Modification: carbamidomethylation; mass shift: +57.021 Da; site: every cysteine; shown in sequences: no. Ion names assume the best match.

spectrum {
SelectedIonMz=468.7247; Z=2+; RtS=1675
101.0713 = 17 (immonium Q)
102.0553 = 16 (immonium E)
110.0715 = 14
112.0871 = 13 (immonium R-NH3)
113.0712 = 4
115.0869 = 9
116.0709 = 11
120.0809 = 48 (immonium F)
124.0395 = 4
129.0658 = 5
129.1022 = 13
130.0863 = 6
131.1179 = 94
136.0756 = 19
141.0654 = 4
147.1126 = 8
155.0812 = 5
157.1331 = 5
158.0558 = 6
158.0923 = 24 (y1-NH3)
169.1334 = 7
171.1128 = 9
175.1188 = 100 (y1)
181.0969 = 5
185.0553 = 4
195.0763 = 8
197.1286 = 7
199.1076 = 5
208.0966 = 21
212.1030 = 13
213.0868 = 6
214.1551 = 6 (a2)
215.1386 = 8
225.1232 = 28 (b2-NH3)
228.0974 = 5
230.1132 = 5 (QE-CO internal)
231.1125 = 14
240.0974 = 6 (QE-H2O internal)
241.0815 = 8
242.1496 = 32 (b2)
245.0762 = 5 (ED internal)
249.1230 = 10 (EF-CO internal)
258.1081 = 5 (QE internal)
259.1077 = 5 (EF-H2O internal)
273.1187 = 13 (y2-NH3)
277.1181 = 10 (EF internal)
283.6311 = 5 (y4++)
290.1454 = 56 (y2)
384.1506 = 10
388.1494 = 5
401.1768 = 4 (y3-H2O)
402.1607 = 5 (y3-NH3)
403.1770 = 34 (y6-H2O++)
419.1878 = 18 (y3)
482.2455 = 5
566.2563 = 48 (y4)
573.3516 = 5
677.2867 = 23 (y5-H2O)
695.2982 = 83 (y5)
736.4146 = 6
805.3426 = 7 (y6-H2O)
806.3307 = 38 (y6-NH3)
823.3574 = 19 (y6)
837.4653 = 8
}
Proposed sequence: LQEFEDR
Conf.: very high, 99%
Modifications: none
Molecular formula: C40H61N11O15
Monoisotopic mass: 935.4349 Da
Matched intensity: 65%
Bond coverage: 6 of 6
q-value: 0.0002
From protein: Formate-dependent phosphoribosylglycinamide formyltransferase (purT, Q31QP9)
Organism: Synechococcus elongatus
Neutral mass: 935.435 Da

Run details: This one is from Synechococcus elongatus PCC 7942 = FACHB-805. The sample: strain: PCC 7942; material: isolated thylakoid membranes; genotype: wild type; medium: BG11; treatment: growth light (40 µmol photons m-2 s-1); time: 14 days. Enzyme used for proteolysis: trypsin. The data come from Q Exactive.